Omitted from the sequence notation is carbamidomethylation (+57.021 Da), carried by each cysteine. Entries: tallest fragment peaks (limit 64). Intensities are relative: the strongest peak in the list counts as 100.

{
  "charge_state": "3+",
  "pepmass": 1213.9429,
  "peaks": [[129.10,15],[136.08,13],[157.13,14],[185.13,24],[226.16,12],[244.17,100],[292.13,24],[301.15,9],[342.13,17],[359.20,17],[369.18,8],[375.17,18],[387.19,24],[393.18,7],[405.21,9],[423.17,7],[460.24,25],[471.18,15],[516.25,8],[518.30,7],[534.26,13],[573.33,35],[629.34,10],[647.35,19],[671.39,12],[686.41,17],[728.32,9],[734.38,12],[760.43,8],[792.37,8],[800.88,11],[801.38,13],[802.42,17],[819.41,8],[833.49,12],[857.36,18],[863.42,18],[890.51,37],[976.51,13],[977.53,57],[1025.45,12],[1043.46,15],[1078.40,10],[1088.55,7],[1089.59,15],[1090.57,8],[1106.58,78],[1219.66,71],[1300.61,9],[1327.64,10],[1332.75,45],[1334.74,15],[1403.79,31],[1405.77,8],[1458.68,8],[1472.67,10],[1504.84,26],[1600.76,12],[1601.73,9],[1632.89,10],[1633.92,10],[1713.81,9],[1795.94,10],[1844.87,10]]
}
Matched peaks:
mz,ion
129.10,y1-H2O
136.08,imm. Y
157.13,a2
185.13,b2
226.16,y2-H2O
244.17,y2
292.13,internal YQ
301.15,internal TAQ
342.13,internal DPE
359.20,y3
369.18,b4-H2O
375.17,internal YQT-H2O
387.19,b4
393.18,internal YQT
405.21,internal SGFI
423.17,internal MYQ
460.24,y4
471.18,internal PEDE
573.33,y5
686.41,y6
728.32,b7
792.37,b15-NH3(2+)
800.88,b15(2+)
801.38,b15(2+) iso1
857.36,b8
890.51,y8
977.53,y9
1025.45,b10-H2O
1043.46,b10
1106.58,y10
1219.66,y11
1300.61,b12
1332.75,y12
1403.79,y13
1472.67,b14
1504.84,y14
1600.76,b15
1632.89,y15
1713.81,b16
1795.94,y16
1844.87,b17
Hits:
  IASDPEDESVKETAQLMYQTALIESGFILTDPK [50%]
  IASDPEDESVKETAQLMYQTALIESGFLLTDPK [50%]
These differ only by I and L, which have the same mass.

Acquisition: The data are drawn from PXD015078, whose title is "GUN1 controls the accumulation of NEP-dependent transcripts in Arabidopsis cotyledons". Species of origin: Arabidopsis thaliana. Sample details: strain: Col-0; genotype: wild type; material: seedlings (cotyledons); treatment: lincomycin; time: 6 days after sowing; extract: soluble protein fraction. The enzyme used for digestion was trypsin. Data were collected on Q Exactive.